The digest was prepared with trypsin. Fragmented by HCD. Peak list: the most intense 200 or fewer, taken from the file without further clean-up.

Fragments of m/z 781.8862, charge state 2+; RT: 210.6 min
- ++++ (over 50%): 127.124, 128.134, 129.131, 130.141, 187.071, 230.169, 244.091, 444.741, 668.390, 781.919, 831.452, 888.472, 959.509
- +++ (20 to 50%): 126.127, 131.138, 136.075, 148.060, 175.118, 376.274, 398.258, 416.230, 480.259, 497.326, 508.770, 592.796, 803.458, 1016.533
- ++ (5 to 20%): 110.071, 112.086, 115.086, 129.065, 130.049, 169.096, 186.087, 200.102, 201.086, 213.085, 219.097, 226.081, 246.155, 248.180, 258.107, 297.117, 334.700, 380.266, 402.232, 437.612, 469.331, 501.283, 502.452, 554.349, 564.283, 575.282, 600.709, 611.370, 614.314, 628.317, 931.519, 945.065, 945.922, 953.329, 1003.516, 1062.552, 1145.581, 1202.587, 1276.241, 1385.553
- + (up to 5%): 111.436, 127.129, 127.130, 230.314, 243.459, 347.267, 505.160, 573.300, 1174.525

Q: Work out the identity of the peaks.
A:
126.127 reporter
127.124 reporter
127.129 reporter
127.130 reporter
128.134 reporter
129.065 internal-GA
129.131 reporter
130.049 y1-18
130.141 reporter
131.138 reporter
136.075 imm Y
148.060 y1
186.087 internal-GAG
187.071 internal-GE
200.102 internal-GAA
201.086 y2-18
219.097 y2
226.081 internal-GEG-18
230.169 cleaved tag
244.091 internal-GEG
258.107 internal-AGE
398.258 b2
469.331 a3
497.326 b3
554.349 b4
611.370 b5
668.390 b6
803.458 a7
831.452 b7
888.472 b8
931.519 a9
959.509 b9
1016.533 b10
1145.581 b11
1202.587 b12

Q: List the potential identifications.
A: [TMT6plex]-PAVGGGYGAGEGAAAE
Posterior probability: 0.99

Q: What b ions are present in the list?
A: b2, b3, b4, b5, b6, b7, b8, b9, b10, b11 and b12.

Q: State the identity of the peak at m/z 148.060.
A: The ion y1 accounts for m/z 148.060: the last residue (E), charge 1+.

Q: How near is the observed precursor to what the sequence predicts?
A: The computed m/z is 781.8860; the error is therefore +0.2 ppm.

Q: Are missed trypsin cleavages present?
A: Missed cleavages: none.